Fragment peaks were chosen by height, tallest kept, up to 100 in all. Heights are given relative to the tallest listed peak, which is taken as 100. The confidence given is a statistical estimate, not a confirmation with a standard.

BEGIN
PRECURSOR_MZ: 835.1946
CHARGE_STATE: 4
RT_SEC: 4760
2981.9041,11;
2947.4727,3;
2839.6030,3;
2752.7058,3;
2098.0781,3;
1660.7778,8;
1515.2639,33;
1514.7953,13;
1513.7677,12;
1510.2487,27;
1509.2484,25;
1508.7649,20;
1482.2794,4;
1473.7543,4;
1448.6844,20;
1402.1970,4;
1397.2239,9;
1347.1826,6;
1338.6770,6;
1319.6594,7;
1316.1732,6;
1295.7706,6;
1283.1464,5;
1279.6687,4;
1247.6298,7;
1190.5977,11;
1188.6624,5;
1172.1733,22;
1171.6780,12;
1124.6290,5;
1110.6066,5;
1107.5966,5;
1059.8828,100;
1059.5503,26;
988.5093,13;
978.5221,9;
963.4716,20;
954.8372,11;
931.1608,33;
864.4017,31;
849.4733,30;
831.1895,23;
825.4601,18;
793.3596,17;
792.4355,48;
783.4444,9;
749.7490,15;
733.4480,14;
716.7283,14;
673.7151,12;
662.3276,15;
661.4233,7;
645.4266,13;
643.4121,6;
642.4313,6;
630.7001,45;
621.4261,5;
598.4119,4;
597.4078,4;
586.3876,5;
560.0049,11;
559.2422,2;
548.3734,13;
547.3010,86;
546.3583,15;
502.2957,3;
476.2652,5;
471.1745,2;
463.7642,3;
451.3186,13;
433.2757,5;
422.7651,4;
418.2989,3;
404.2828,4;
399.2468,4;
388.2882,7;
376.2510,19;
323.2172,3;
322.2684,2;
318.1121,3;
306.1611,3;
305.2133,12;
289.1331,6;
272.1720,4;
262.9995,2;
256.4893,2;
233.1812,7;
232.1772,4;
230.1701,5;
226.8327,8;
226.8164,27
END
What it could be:
1. (+304.21)-AGLVQAMNK(+304.21)RPDEEVQVAMDAAVMR	99%
Mods: a TMTpro tag on the N-terminus and a TMTpro tag on K9
Formula: C129[13C]14H243N37[15N]4O43S3
Calculated mass: 3336.7602 Da
Error: -3.3 ppm
Matched intensity: 47%
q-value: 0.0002
Neutral mass: 3336.749 Da
Residues whose order the peaks leave open: M7-R10, P11-D12, M24-R25
What each peak is:
306.1611,y2
476.2652,y4
547.3010,y5
662.3276,y6
793.3596,y7
864.4017,y8
963.4716,y9
1190.5977,y11
1319.6594,y12
1448.6844,y13
1660.7778,y15
1247.6298,y19²⁺
1283.1464,y20²⁺
1347.1826,y21²⁺
376.2510,b1
433.2757,b2
546.3583,b3
645.4266,b4
560.0049,b10³⁺
630.7001,b12³⁺
673.7151,b13³⁺
716.7283,b14³⁺
749.7490,b15³⁺
792.4355,b16³⁺
825.4601,b17³⁺
931.1608,b20³⁺
954.8372,b21³⁺
978.5221,b22³⁺
289.1331,y2-NH3
1338.6770,y21-NH3²⁺
318.1121,internal AMD
471.1745,internal PDEE
305.2133,intact tag

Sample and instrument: The sample originates from Bdellovibrio bacteriovorus HD100. Recorded for this sample: strain: HD100 and K-12 MG1655; material: cell pellet; genotype: wild type; medium: Ca/HEPES buffer. The protease here was trypsin. The peptides were measured on Orbitrap Fusion Lumos.